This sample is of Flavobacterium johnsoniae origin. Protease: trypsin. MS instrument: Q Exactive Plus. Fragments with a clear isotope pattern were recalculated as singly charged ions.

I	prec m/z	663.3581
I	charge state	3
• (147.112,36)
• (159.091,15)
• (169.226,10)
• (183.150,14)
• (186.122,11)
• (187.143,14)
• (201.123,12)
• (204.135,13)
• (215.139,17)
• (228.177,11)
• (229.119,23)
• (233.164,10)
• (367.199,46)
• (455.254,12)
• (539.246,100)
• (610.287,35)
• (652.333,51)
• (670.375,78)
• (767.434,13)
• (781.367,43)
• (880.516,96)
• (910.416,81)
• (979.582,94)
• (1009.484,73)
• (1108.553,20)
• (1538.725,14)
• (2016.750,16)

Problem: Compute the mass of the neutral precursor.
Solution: 1987.052 Da, where the mass equals 3 times (m/z − 1.00728).

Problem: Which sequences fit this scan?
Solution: KAVELEPLVVEELGDYGK
Confidence: almost certain, 99%

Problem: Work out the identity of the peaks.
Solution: 147.112 = y1, 186.122 = y2-18, 201.123 = VE-28 internal, 204.135 = y2, 229.119 = VE internal, 367.199 = y3, 539.246 = y5, 652.333 = y6, 670.375 = b6, 767.434 = b7, 781.367 = y7, 880.516 = b8, 910.416 = y8, 979.582 = b9, 1009.484 = y9, 1108.553 = y10